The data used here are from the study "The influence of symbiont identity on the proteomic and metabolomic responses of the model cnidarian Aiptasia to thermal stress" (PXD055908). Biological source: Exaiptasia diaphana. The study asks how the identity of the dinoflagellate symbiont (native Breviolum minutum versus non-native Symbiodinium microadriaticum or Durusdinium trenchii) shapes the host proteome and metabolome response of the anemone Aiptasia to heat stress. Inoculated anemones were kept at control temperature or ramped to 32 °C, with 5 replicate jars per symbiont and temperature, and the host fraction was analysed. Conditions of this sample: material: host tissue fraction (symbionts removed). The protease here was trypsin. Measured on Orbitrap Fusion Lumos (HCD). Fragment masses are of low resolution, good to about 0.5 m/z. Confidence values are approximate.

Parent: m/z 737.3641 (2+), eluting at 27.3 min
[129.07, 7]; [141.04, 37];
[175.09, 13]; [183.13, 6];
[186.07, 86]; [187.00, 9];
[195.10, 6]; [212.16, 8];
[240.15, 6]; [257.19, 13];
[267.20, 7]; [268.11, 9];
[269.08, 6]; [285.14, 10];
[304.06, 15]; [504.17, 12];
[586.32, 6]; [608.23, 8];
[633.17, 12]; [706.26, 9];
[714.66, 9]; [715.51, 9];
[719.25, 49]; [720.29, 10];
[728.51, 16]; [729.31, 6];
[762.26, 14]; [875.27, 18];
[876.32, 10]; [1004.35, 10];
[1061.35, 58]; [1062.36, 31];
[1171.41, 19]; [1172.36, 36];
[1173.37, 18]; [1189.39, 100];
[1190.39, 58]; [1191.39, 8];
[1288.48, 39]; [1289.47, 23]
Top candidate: (cam)-KVQGELEEAEER [80%] or K(cam)VQGELEEAEER [10%]
The doubt is over which residue is modified.
Precursor neutral mass: 1472.714 Da
Fragment annotation, taking the likeliest candidate: y1 at 175.09, y2 at 304.06, y4 at 504.17, y5 at 633.17, y6 at 762.26, y7 at 875.27, y8 at 1004.35, y9 at 1061.35, y10 at 1189.39, y11 at 1288.48, b1 at 186.07, b2 at 285.14, y10-H2O at 1171.41, y10-NH3 at 1172.36, b2-H2O at 267.20, b2-NH3 at 268.11, a2 at 257.19, precursor-H2O^2+ at 728.51, y7 iso1 at 876.32, y9 iso1 at 1062.36, y10-NH3 iso1 at 1173.37, y10 iso1 at 1190.39, y11 iso1 at 1289.47